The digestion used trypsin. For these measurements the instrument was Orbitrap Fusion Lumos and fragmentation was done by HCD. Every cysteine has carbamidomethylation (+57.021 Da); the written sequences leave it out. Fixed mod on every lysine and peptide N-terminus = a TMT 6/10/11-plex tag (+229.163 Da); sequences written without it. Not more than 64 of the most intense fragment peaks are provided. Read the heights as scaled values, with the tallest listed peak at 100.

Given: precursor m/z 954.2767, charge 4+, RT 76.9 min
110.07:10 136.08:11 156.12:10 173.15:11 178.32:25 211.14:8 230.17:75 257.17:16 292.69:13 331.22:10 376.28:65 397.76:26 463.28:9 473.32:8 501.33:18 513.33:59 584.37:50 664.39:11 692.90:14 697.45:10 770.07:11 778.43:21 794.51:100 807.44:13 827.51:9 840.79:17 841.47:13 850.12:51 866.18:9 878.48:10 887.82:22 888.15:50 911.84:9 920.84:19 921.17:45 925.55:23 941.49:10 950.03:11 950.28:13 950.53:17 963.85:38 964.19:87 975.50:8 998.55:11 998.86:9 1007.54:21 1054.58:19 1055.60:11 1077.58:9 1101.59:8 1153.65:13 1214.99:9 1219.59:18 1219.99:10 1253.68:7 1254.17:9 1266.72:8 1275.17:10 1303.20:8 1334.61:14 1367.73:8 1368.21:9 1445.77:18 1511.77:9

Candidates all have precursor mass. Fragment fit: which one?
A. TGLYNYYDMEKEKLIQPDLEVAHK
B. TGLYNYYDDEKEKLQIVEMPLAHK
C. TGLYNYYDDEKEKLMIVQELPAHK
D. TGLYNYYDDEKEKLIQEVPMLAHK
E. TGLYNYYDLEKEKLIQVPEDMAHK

B - TGLYNYYDDEKEKLQIVEMPLAHK. How many b and y ions does each candidate match? 15 for A, 28 for B, 18 for C, 21 for D and 12 for E.

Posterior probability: 0.99
What each peak is: 376.28 is y1, 513.33 is y2, 257.17 is y2^2, 584.37 is y3, 292.69 is y3^2, 697.45 is y4, 794.51 is y5, 397.76 is y5^2, 925.55 is y6, 463.28 is y6^2, 1054.58 is y7, 1153.65 is y8, 1266.72 is y9, 827.51 is y15^3, 331.22 is b1, 501.33 is b3, 664.39 is b4, 778.43 is b5, 941.49 is b6, 1219.59 is b8, 1334.61 is b9, 807.44 is b14^3, 850.12 is b15^3, 887.82 is b16^3, 920.84 is b17^3, 963.85 is b18^3, 1007.54 is b19^3, 1077.58 is b21^3, 473.32 is a3, 950.03 is prec-NH3^4, 211.14 is int. PL, 110.07 is H immonium, 136.08 is Y immonium, 230.17 is cleaved tag, 888.15 is b16^3 iso1, 921.17 is b17^3 iso1, 950.28 is prec-NH3^4 iso1, 950.53 is prec-NH3^4 iso2, 964.19 is b18^3 iso1